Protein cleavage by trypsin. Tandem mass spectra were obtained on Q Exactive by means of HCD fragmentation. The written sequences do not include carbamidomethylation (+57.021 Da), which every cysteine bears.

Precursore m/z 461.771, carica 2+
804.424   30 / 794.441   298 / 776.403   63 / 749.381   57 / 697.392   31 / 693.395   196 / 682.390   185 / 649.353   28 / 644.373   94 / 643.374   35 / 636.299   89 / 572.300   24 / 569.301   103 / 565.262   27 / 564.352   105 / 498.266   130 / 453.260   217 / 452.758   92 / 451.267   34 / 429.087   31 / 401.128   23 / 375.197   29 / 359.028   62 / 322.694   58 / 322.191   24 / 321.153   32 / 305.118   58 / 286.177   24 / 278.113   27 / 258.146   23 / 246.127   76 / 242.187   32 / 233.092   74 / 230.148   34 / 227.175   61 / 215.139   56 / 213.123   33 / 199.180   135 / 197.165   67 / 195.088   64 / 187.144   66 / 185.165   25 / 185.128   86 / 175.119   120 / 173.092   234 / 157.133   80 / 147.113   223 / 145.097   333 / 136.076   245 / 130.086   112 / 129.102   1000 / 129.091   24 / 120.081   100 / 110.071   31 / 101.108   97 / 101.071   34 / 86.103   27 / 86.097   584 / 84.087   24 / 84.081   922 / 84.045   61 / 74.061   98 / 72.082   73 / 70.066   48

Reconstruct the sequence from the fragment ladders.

With m/z 461.771 and charge 2+, the precursor has a neutral mass of 921.527 Da.

In the y series, reading runs from the C-terminus and begins at water plus a proton (19.018):
y1 175.119: +156.101 = R
y3 451.267: +276.148 = a gap (could be L/I + Y, in either order)
y4 564.352: +113.085 = L/I
y5 693.395: +129.043 = E
y6 794.441: +101.046 = T
Last y -> MH+ (whole peptide): 128.09 = K

These steps get as far as KTEL(276.148 Da)R, leaving the gaps open. I and L are not distinguished.

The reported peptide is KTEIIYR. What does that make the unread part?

IY accounts for the 276.148 gap (calc. 276.147).
Peptide mass: 921.528 Da (calculated).

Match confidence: 0.99
Marked peaks:
- y1 +R, 175.119
- y3 +IY, 451.267
- y4 +I, 564.352
- y5 +E, 693.395
- y6 +T, 794.441
- b2 +KT, 230.148
- y2-NH3, 321.153
- b2-NH3, 213.123
- a1, 101.108
- precursor-NH3++, 453.260
- Imm-T, 74.061
- Imm-E-H2O, 84.045
- Imm-K-NH3, 84.081
- Imm-L/I, 86.097
- Imm-Y, 136.076